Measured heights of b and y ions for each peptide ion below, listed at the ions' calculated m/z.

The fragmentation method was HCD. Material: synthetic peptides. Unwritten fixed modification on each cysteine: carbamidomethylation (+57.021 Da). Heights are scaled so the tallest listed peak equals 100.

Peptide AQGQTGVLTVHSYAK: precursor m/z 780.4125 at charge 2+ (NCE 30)
-----
147.113 15 y1
200.103 92 b2
218.150 14 y2
257.124 23 b3
381.213 16 y3
385.183 22 b4
459.756 3 y8++
468.245 37 y4
486.231 5 b5
543.252 3 b6
588.325 5 y11++
605.304 66 y5
642.321 11 b7
652.354 4 y12++
680.865 50 y13++
704.373 29 y6
744.894 9 y14++
805.420 65 y7
918.504 100 y8
955.521 3 b10
1017.573 24 y9
1074.594 92 y10
1092.580 5 b11
1175.642 91 y11
1303.700 5 y12
1342.675 15 b13
1360.722 64 y13
-----

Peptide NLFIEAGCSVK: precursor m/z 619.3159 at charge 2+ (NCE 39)
-----
147.113 39 y1
228.134 87 b2
246.181 20 y2
333.213 43 y3
375.203 100 b3
493.244 26 y4
550.265 61 y5
621.302 84 y6
750.345 88 y7
863.429 61 y8
1010.498 46 y9
-----

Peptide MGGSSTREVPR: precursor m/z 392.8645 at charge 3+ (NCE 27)
-----
175.119 1 y1
189.069 1 b2
272.172 1 y2
371.240 1 y3
466.251 1 y8++
494.762 14 y9++
523.273 100 y10++
-----

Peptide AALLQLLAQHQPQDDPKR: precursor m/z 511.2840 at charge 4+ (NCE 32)
-----
143.081 46 b2
175.119 21 y1
200.637 62 y3++
256.166 56 b3
258.150 3 y4++
303.214 5 y2
369.250 7 b4
374.188 3 y9+++
400.267 100 y3
416.874 2 y10+++
428.220 30 y7++
440.553 17 y11+++
478.248 18 y12+++
492.249 2 y8++
497.308 3 b5
515.294 22 y4
515.943 18 y13+++
558.629 6 y14+++
560.778 35 y9++
596.323 10 y15+++
610.392 3 b6
624.808 12 y10++
630.321 16 y5
634.018 2 y16+++
660.326 72 y11++
716.868 79 y12++
758.379 6 y6
764.418 1 b14++
773.410 91 y13++
837.440 23 y14++
855.432 96 y7
893.982 6 y15++
983.490 15 y8
1120.549 9 y9
-----